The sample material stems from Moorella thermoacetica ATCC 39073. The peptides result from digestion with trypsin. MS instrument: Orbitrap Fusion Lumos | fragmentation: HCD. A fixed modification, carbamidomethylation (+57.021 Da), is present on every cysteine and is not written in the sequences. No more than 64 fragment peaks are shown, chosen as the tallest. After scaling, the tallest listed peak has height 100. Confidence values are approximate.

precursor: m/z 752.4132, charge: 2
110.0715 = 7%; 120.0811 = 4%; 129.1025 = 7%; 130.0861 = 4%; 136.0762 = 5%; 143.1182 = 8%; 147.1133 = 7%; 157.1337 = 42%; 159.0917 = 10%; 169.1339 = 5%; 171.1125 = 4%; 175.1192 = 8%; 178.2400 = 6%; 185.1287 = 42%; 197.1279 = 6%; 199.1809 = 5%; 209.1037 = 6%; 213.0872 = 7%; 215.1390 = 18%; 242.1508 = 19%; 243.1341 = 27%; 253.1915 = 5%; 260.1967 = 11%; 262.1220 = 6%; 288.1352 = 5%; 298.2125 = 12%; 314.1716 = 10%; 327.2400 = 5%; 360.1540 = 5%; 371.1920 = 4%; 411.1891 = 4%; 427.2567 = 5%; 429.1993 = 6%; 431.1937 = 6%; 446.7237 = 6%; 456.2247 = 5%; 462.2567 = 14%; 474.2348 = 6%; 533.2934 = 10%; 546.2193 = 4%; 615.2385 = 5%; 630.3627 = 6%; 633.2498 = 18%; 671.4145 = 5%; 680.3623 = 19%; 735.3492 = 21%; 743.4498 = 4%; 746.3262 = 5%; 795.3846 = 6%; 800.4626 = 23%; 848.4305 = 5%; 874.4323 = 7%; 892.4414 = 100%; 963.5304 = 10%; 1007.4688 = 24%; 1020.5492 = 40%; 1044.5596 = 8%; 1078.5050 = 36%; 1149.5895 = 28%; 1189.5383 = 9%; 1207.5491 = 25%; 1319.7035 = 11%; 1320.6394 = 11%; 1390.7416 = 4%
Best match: IAGLEGYGLQVVER
Certainty: 99%
Theoretical neutral mass: 1502.8093 Da
Error: +1.7 ppm
Share of listed intensity explained: 31%
Cleavages seen: 10 of 13
Residues the ladder does not order: Q10-E13
Fragment ions:
imm. Y: 136.08
a2: 157.13
y1: 175.12
b2: 185.13
b3: 242.15
int AGLE: 371.19
y5: 630.36
y6: 743.45
y7: 800.46
y8: 963.53
y9: 1020.55
y10: 1149.59
y12: 1319.70
y13: 1390.74
Likely interfering peptide: ALLEADPDFASDLK [z=2] - y1 147.11, y2 260.20, b3 298.21, b4 427.26, y4 462.26, y5 533.29, y6 680.36, y8 892.44, y9 1007.47, y10 1078.51, y11 1207.55, y12 1320.64